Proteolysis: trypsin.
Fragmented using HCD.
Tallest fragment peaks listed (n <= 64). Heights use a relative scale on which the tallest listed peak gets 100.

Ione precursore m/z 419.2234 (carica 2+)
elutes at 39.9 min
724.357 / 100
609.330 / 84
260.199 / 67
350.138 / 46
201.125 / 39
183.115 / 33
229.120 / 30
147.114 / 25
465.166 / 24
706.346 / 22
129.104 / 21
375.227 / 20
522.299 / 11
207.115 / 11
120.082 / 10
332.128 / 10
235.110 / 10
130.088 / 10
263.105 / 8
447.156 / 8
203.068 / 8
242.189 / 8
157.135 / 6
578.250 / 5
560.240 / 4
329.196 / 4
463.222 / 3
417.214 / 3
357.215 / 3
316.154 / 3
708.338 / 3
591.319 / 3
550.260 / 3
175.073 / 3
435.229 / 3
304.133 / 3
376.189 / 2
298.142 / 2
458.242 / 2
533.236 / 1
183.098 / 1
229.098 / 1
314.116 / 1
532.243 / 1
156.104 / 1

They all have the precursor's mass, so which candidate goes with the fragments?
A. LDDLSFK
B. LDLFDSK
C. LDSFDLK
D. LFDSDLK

Option: C; peptide: LDSFDLK. Matched ions (b and y): 4 for A, 4 for B, 10 for C and 7 for D.

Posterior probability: 0.99
Ions assigned:
- y(1), 147.114
- y(2), 260.199
- y(3), 375.227
- y(4), 522.299
- y(5), 609.330
- y(6), 724.357
- b(2), 229.120
- b(3), 316.154
- b(4), 463.222
- b(5), 578.250
- y(1)-H2O, 129.104
- y(1)-NH3, 130.088
- y(2)-H2O, 242.189
- y(3)-H2O, 357.215
- y(5)-H2O, 591.319
- y(6)-H2O, 706.346
- b(3)-H2O, 298.142
- b(5)-H2O, 560.240
- a(2), 201.125
- a(4), 435.229
- a(5), 550.260
- int DS-CO, 175.073
- int DS, 203.068
- int SF-CO, 207.115
- int SF, 235.110
- int FD, 263.105
- int DSF-H2O, 332.128
- int DSF, 350.138
- int FDL, 376.189
- int DSFD, 465.166
- imm(F), 120.082